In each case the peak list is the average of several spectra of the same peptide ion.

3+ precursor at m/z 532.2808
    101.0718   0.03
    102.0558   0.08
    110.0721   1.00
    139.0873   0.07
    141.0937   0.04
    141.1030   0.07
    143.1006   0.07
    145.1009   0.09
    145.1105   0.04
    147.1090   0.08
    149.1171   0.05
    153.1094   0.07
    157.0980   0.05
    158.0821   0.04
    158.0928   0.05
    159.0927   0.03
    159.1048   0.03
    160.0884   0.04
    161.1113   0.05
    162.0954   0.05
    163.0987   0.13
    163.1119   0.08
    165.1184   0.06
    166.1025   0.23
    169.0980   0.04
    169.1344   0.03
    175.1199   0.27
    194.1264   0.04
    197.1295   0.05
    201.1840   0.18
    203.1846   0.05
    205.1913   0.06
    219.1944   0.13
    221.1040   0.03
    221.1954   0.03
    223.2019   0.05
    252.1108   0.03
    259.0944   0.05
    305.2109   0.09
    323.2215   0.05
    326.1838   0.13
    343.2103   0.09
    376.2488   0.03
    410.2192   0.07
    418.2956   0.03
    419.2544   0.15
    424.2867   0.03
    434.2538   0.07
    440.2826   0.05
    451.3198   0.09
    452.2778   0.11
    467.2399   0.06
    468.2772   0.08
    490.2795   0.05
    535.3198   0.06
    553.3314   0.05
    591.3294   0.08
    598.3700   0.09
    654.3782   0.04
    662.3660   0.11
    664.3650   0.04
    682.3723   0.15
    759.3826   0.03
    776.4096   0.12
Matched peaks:
m/z 175.1199: y1
m/z 343.2103: y3
m/z 490.2795: y4
m/z 591.3294: y5
m/z 662.3660: y6
m/z 776.4096: y7
m/z 553.3314: b2
m/z 682.3723: b3
m/z 410.2192: b4^2
m/z 467.2399: b5^2
m/z 158.0928: y1-17
m/z 326.1838: y3-17
m/z 759.3826: y7-17
m/z 535.3198: b2-18
m/z 664.3650: b3-18
m/z 424.2867: a1
m/z 654.3782: a3
m/z 141.1030: int. PA-28
m/z 169.0980: int. PA
m/z 252.1108: int. HN
m/z 102.0558: imm(E)
m/z 110.0721: imm(H)
m/z 305.2109: tag ion
Proposed sequence: (+304.21)-FTEHNATFPAR
P(correct): 99%
PTMs: an iTRAQ 8-plex tag on the N-terminus
Formula: C65[13C]7H107N20[15N]O20
Backbone bonds with an ion: 8 of 10
From protein: 2-iminobutanoate/2-iminopropanoate deaminase (ridA, P0AF93)
Residues: 95-105
Organism: Escherichia coli

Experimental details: Sample from Escherichia coli. Fragmentation: HCD.